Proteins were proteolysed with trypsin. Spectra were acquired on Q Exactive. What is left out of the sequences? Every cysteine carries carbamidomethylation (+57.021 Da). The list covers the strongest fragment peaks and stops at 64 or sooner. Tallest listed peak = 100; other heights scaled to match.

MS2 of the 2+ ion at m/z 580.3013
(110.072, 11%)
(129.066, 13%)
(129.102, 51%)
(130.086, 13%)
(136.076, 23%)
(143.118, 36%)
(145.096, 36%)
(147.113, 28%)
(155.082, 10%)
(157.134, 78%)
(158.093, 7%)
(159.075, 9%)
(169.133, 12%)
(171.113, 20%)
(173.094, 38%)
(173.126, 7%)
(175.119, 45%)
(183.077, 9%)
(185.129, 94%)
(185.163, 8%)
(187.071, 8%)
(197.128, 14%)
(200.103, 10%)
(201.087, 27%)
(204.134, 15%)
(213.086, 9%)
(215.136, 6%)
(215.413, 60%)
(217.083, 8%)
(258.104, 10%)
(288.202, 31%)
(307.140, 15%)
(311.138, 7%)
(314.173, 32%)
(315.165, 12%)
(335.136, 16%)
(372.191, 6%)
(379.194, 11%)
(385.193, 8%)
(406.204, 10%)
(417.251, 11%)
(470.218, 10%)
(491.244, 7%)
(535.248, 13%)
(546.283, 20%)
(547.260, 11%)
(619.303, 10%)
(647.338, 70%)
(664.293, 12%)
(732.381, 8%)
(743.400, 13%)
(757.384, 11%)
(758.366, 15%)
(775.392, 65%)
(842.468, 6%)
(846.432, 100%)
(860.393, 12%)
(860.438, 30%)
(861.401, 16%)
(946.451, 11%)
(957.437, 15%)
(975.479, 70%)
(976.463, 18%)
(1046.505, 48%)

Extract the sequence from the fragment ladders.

Neutral mass 1158.588 Da (precursor m/z 580.3013, 2+).

y series, read from the C-terminus, starting from water plus a proton (19.018):
y1 175.119: +156.101 = R
y2 288.202: +113.083 = L/I
y3 417.251: +129.049 = E
y4 546.283: +129.032 = E
y5 647.338: +101.055 = T
y6 775.392: +128.054 = Q
y7 846.432: +71.040 = A
y8 975.479: +129.047 = E
y9 1046.505: +71.026 = A
Remaining mass between the last y ion and MH+: 113.09 = L/I

The b series is read from the N-terminus and starts from a proton (1.007):
b2 185.129: +184.122 = a mass that would fit A + L/I
b3 314.173: +129.044 = E

Match: LAEAQTEELR, calculated mass 1158.588 Da. The steps do not tell L from I, so the letters chosen there are not shown by the ladders.

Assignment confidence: high, 99%
Ion assignments:
157.13 → a2
158.09 → y1-NH3
173.09 → internal AE-CO
175.12 → y1
183.08 → internal AE-H2O
185.13 → b2
200.10 → internal AQ
201.09 → internal AE
288.20 → y2
314.17 → b3
315.17 → y5-H2O²⁺
379.19 → y6-H2O²⁺
417.25 → y3
546.28 → y4
647.34 → y5
757.38 → y6-H2O
758.37 → y6-NH3
775.39 → y6
846.43 → y7
975.48 → y8
1046.51 → y9